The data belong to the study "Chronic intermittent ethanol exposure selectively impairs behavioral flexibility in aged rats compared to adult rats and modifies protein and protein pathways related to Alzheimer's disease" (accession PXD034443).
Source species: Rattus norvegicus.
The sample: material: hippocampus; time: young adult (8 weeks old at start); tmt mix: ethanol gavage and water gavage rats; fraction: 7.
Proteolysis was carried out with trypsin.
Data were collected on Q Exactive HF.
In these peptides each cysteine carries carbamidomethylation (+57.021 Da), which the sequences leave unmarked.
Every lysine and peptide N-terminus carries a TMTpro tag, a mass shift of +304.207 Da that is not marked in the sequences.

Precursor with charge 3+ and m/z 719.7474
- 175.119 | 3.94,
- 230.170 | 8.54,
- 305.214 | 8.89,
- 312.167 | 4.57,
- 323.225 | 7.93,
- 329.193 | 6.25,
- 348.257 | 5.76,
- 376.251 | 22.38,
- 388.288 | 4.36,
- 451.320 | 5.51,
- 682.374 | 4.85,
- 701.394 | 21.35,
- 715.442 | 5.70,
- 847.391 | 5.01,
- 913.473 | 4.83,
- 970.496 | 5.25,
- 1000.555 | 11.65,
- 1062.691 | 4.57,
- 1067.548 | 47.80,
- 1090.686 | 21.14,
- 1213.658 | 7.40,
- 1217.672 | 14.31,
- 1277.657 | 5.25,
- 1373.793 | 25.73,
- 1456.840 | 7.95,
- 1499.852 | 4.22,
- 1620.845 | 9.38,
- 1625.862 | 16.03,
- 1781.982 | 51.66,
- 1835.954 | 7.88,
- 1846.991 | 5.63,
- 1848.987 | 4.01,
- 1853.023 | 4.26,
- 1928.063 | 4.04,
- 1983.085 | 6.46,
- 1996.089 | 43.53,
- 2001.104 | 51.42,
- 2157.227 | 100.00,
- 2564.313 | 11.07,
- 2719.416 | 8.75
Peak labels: y1 +R = 175.119, y3 +PG = 329.193, y7 = 701.394, y9 +PD = 913.473, y10 +G = 970.496, y11 +P = 1067.548, y12 +K = 1499.852, y15 +PGQ = 1781.982, b1 +A = 376.251, b5 = 1090.686, b9 = 1456.840, y3-NH3 = 312.167, a1 = 348.257, a5 = 1062.691, parent = 2157.227, int PGQK = 715.442, whole tag = 305.214
Ranked matches: {"APGQKPGPDLTSAPGR": 0.99}
Modifications: only the fixed ones; Elemental formula: C82[13C]14H159N23[15N]4O28; Calculated monoisotopic mass: 2156.2199 Da; Intensity explained: 54%; Bond coverage: 8 of 15